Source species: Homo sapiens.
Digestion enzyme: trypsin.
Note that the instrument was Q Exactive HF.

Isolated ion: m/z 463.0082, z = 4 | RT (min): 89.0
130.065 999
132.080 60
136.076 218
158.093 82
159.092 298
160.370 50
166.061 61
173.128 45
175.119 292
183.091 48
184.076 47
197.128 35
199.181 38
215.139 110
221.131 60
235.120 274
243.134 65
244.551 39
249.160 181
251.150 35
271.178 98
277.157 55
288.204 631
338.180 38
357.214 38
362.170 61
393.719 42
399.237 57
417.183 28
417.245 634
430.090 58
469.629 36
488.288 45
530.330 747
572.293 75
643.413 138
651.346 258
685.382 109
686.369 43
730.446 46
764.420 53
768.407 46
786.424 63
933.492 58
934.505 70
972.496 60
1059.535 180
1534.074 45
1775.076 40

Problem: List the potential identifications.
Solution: PHLSHLTFWSLLELR
Posterior probability: 0.99

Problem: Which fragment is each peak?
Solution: 158.093 y1-NH3; 159.092 Imm-W; 175.119 y1; 197.128 internal LT-H2O; 215.139 internal LT; 235.120 b2; 243.134 internal LE; 251.150 internal HL; 271.178 y2-NH3; 288.204 y2; 338.180 internal HLS; 357.214 y6-NH3(2+); 393.719 b7(2+); 399.237 y3-H2O; 417.245 y3; 530.330 y4; 572.293 b5; 643.413 y5; 651.346 b11-H2O(2+); 685.382 b6; 730.446 y6; 768.407 b7-H2O; 786.424 b7; 933.492 b8

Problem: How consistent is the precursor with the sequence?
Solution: Theoretical m/z 463.0084; mass error -0.5 ppm.

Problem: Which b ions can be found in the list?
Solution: b2, b5, b6, b7 and b8.

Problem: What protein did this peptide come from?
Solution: Band 3 anion transport protein (SLC4A1, P02730), residues 97 to 111.

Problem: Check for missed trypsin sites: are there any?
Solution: No missed sites.